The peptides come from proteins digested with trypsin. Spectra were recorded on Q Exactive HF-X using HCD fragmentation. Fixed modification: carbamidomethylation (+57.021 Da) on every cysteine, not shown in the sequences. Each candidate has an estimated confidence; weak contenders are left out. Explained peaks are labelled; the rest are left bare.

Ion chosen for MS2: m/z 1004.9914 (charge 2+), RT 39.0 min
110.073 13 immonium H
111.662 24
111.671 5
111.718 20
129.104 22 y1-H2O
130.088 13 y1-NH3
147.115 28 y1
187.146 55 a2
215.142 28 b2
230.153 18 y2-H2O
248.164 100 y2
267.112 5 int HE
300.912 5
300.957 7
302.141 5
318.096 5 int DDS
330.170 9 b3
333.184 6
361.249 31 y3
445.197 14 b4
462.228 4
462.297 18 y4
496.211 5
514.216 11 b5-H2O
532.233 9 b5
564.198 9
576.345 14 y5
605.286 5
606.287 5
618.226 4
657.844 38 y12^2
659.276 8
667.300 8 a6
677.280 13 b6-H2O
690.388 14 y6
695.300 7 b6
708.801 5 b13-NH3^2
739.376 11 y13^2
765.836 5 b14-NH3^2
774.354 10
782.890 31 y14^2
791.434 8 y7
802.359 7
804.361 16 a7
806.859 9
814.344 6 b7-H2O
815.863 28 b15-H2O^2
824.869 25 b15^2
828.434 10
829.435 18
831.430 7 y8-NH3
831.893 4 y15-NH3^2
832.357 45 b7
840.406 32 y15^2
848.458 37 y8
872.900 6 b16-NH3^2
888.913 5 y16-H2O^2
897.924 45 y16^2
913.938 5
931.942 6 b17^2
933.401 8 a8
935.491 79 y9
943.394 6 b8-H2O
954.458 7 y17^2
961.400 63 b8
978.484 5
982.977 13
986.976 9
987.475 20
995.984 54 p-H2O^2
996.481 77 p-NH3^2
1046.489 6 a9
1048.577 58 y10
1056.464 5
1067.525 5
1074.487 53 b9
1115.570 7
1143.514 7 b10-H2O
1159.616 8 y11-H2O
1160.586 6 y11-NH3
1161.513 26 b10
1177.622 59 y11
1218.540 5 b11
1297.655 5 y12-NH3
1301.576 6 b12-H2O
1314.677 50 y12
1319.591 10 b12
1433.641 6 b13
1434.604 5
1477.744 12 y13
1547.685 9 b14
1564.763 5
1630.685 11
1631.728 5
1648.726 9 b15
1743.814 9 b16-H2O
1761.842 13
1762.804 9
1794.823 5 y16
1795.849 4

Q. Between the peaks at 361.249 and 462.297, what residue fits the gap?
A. Subtraction gives 101.048, which matches the residue mass of threonine (T) (101.048).

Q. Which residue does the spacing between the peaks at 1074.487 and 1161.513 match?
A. The match is serine (S): gap 87.026, residue mass 87.032.

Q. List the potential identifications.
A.
* TIDDSYHELSGTNNTITK: high, 99%

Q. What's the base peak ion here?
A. The ion observed at m/z 248.164 is y2. It represents the last 2 residues (TK), charge 1+.